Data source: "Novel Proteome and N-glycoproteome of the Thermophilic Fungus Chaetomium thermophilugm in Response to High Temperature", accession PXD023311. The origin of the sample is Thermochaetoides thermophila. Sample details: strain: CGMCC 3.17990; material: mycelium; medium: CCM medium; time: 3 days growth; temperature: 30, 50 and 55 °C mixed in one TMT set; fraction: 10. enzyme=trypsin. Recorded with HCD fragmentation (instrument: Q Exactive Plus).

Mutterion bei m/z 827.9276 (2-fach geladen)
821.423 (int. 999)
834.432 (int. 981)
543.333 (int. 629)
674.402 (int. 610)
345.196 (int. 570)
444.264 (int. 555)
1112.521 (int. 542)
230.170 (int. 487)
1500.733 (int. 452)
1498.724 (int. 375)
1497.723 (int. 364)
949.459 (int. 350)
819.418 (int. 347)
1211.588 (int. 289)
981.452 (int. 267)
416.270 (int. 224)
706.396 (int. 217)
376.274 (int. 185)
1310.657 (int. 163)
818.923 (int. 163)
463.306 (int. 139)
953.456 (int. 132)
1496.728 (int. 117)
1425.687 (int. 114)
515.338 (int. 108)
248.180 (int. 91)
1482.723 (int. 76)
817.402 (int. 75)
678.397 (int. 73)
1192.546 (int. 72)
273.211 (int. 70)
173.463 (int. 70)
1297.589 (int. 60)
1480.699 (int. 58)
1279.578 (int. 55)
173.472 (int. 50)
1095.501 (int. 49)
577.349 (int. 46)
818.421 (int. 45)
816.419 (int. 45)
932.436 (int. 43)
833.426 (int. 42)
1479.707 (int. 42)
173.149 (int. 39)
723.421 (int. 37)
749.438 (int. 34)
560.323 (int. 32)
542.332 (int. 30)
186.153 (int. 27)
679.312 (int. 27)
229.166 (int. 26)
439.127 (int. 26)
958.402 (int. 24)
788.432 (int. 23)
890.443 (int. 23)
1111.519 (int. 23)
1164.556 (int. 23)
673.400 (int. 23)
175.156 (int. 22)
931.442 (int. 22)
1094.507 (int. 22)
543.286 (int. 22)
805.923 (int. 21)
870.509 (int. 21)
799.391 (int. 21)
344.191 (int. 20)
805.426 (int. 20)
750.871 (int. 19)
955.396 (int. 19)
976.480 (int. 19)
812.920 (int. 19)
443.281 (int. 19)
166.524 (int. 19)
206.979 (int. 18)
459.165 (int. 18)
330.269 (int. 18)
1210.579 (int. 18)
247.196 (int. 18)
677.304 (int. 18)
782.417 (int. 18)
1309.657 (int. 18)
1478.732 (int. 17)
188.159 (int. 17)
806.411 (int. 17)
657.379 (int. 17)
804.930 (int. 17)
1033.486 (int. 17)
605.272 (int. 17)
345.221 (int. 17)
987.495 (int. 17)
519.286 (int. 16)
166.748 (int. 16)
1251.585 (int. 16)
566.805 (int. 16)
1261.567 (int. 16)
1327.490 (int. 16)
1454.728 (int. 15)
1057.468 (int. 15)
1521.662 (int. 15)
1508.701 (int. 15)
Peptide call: (+229.16)-DVVYDC(+57.02)PNSK(+229.16) - high, 99%
Chemical formula: C66[13C]8H117N15[15N]2O23S
Monoisotopic mass: 1653.8438 Da
Precursor error: -1.9 ppm
Matched intensity: 74%
Bond coverage: 9 of 9
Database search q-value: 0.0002
Protein match: Uncharacterized protein (CTHT_0058120, G0SCR1)
Residues the ladder does not order: none
Explained peaks: 821.423 = b5, 834.432 = y5, 543.333 = b3, 674.402 = y4, 345.196 = b1, 444.264 = b2, 1112.521 = y7, 230.170 = tag ion, 949.459 = y6, 819.418 = parent-NH3 2+, 1211.588 = y8, 981.452 = b6, 416.270 = a2, 706.396 = b4, 376.274 = y1, 1310.657 = y9, 818.923 = parent-H2O 2+, 463.306 = y2, 953.456 = a6, 515.338 = a3, 817.402 = y5-NH3, 678.397 = a4, 1192.546 = b8, 1279.578 = b9, 1095.501 = y7-NH3, 577.349 = y3, 816.419 = y5-H2O, 932.436 = y6-NH3, 560.323 = y3-NH3, 439.127 = internal-YDC(+57.02), 1164.556 = a8, 931.442 = y6-H2O, 1094.507 = y7-H2O, 459.165 = internal-C(+57.02)PNS, 657.379 = y4-NH3, 1251.585 = a9, 1261.567 = b9-H2O